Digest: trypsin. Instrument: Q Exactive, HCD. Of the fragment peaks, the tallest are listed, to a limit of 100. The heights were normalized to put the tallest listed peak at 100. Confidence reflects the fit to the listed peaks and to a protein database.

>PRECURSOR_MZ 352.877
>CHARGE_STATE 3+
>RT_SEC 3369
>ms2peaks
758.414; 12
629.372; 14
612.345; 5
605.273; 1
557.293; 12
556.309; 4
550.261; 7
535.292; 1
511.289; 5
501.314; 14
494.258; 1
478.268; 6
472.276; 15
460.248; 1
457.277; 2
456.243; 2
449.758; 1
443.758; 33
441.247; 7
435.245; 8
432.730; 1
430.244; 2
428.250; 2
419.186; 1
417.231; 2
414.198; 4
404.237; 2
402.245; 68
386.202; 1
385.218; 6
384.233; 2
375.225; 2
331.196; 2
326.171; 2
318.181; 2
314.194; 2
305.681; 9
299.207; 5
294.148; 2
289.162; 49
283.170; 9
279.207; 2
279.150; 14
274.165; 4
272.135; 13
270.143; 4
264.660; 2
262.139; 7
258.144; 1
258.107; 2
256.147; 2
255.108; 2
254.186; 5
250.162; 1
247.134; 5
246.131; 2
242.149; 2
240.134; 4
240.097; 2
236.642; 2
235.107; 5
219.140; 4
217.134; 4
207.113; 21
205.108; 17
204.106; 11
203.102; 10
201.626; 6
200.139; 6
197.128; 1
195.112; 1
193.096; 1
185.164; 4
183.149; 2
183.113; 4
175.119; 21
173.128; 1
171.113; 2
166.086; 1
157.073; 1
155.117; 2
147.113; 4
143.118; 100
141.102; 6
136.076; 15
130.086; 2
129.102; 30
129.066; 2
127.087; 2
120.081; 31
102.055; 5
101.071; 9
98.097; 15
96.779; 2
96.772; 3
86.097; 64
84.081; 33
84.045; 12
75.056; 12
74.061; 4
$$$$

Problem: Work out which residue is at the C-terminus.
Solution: Arginine (R)

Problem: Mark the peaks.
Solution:
a1: 143.12
y3: 402.25
immonium L/I: 86.10
y2: 289.16
y7^2+: 443.76
immonium K-17: 84.08
y1: 175.12
y5: 629.37
y4: 501.31
y2-17: 272.14
y6: 758.41
immonium E-18: 84.05
immonium Q: 101.07
y7-17^2+: 435.25
y3-17: 385.22
b2-18^2+: 141.10
y3^2+: 201.63
immonium E: 102.06
y5-17: 612.35
b2: 299.21
b4-17^2+: 270.14
int KE-18: 240.13
b4: 556.31
int EQ: 258.11
b3: 428.25
b1: 171.11
y3-18: 384.23
int EQ-18: 240.10
int KE: 258.14
int KEQ: 386.20

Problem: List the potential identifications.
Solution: [+57.0215]-IKEQVLNR - very likely, 90%

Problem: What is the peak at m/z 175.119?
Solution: The peak at m/z 175.119 is y1: the last residue (R), charge 1+.

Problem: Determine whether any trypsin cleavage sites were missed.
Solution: 1, located after K2.